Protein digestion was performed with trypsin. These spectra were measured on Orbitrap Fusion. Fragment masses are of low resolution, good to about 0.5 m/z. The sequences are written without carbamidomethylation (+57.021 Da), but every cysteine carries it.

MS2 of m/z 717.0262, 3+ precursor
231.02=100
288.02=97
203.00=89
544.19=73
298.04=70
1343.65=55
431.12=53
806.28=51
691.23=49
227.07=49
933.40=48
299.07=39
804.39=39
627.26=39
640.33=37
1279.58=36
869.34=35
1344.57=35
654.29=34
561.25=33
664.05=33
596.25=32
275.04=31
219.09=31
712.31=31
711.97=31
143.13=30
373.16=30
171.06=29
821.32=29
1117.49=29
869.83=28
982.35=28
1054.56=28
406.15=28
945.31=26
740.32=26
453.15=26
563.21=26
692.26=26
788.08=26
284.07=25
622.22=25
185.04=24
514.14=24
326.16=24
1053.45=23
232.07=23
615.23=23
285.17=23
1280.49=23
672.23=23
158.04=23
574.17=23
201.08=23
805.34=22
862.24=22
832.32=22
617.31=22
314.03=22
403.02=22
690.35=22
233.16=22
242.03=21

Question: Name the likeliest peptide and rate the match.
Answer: TEGIQYNPEALEIFLM(ox)HK
Confidence: 99%

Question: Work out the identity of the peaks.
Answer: [(201.08, "b4^2"), (203.00, "a2"), (231.02, "b2"), (284.07, "y2"), (288.02, "b3"), (373.16, "y9^3 or a4"), (431.12, "y3"), (544.19, "y4"), (640.33, "y16^3"), (672.23, "y11^2"), (691.23, "y5"), (804.39, "y6"), (805.34, "y6 13C"), (806.28, "b7"), (933.40, "y7"), (1117.49, "y9"), (1343.65, "y11"), (1344.57, "y11 13C")]

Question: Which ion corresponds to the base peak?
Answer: Ion: b2. m/z: 231.02. Corresponds to the first 2 residues (TE), charge 1+.

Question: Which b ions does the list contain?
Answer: b2, b3, b4 and b7.

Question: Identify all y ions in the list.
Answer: y2, y3, y4, y5, y6, y7, y9, y11 and y16.